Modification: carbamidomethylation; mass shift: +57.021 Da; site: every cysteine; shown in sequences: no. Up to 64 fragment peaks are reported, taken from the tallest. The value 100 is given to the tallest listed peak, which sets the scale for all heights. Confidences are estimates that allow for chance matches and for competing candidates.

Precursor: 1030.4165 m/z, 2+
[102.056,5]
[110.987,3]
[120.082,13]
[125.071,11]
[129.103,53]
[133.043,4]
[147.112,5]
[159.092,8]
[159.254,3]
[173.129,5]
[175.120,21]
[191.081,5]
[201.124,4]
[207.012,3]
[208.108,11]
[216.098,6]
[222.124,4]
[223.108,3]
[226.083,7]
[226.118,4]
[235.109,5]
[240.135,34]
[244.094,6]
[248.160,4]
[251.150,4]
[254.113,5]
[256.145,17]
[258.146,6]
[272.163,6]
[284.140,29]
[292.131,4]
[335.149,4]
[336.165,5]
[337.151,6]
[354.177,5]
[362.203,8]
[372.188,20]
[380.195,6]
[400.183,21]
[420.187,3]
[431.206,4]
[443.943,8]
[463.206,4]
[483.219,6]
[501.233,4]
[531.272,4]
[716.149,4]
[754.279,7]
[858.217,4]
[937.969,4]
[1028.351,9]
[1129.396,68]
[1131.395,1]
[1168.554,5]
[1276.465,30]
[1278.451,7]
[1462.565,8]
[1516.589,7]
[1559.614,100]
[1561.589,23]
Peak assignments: 175.120 -> y1 | 335.149 -> y2 | 463.206 -> y3 | 754.279 -> y5 | 1028.351 -> y7 | 1129.396 -> y8 | 1276.465 -> y9 | 1462.565 -> y10 | 1559.614 -> y11 | 258.146 -> b2 | 372.188 -> b3 | 501.233 -> b4 | 240.135 -> b2-H2O | 354.177 -> b3-H2O | 483.219 -> b4-H2O | 102.056 -> a1 | 216.098 -> internal NE-CO | 226.083 -> internal NE-H2O | 244.094 -> internal NE | 256.145 -> internal PW-CO | 284.140 -> internal PW | 431.206 -> internal PWF | 120.082 -> F immonium | 133.043 -> C(cam) immonium | 159.092 -> W immonium
Best hit: EKNEPWFTCNCMQCR (high, 99%)
Modifications: only the fixed ones | Formula: C84H126N26O27S4 | Error: +0.8 ppm | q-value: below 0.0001 | Measured neutral mass: 2058.818 Da

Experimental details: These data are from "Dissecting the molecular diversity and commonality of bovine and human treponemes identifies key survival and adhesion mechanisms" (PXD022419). Sample conditions: material: cell pellet. Digestion was done with trypsin. Acquired on Q Exactive.